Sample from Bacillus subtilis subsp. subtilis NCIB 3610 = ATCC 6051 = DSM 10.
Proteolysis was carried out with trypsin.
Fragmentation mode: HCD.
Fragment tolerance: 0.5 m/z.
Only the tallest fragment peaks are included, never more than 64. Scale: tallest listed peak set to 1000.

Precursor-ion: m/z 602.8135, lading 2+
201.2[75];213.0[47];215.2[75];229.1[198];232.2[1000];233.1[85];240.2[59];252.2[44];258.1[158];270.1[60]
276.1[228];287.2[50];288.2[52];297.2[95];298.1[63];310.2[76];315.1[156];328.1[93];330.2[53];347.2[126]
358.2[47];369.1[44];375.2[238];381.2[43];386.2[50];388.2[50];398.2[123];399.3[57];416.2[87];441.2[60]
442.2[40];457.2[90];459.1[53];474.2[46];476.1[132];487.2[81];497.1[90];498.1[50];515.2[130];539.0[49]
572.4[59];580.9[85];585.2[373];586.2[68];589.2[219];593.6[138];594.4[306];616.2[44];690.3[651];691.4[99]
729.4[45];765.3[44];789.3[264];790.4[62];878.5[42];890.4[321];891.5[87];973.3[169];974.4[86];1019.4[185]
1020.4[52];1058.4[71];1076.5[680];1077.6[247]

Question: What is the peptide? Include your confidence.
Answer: KGETVTLEDGR
Posterior probability: 0.99

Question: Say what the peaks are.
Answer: 232.2 y2, 1076.5 y10, 690.3 y6, 890.4 y8, 789.3 y7, 1077.6 y10 iso1, 589.2 y5, 1019.4 y9, 973.3 b9, 258.1 b5++, 315.1 b3, 593.6 precursor-H2O++, 476.1 y4, 515.2 b5, 347.2 y3, 398.2 b4-H2O, 691.4 y6 iso1, 297.2 b3-H2O, 416.2 b4, 891.5 y8 iso1, 974.4 b9 iso1, 487.2 a5 or b9++, 1058.4 y10-H2O, 790.4 y7 iso1, 330.2 y3-NH3, 459.1 y4-NH3, 1020.4 y9 iso1, 388.2 a4, 287.2 a3, 729.4 b7, 616.2 b6

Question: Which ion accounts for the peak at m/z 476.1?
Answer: m/z 476.1 = y4; the last 4 residues (EDGR), charge 1+.

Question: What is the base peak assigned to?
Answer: m/z 232.2 is assigned as y2, that is, the last 2 residues (GR), charge 1+.

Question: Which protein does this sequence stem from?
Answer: Ribonuclease Z (rnz, P54548), residues 179 to 189.